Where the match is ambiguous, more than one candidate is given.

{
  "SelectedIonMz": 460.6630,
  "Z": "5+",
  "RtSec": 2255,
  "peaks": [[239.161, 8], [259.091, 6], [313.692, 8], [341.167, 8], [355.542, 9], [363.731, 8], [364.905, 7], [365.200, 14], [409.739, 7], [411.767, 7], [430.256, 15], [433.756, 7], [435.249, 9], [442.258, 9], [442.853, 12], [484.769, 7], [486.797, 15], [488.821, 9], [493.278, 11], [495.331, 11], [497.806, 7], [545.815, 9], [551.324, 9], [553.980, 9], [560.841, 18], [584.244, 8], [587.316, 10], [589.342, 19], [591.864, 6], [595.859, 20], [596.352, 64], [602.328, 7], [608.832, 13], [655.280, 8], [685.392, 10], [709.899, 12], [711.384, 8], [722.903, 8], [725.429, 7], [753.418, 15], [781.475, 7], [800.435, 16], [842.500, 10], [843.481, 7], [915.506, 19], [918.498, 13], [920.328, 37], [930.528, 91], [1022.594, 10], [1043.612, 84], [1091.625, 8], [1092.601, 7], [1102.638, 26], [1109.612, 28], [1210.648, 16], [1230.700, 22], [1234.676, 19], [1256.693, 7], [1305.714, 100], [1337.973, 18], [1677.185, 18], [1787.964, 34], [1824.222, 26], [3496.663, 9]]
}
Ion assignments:
ion	m/z
y8	930.528
y9	1043.612
y10++	595.859
y11	1305.714
y15+++	602.328
b4	495.331
b6	753.418
b7++	433.756
b8++	497.806
b9	1109.612
b10	1256.693
b11++	685.392
y7-NH3	800.435
y10-NH3++	587.316
y15-NH3	1787.964
b4-H2O++	239.161
b9-H2O	1091.625
b9-NH3	1092.601
a6	725.429
int EE	259.091
Proposed sequence: PRKIEEIKDFLLTARRKDA (90%)
Modified residues: none; Formula: C102H175N31O29; Matched intensity: 44%; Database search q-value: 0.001; From protein: Large ribosomal subunit protein eL38 (RPL38, P63173); Protein positions: 2-20; Protein's organism: Homo sapiens; Observed mass: 2298.279 Da

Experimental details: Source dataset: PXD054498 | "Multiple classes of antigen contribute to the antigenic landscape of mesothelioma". Species sampled: Homo sapiens. The sample: material: pleural effusion cells; clinical group: epithelioid malignant pleural mesothelioma; extract: HLA class I peptides (W6/32 immunoprecipitation). Undigested sample; no protease applied. Tandem mass spectra were obtained on Bruker Daltonics timsTOF series.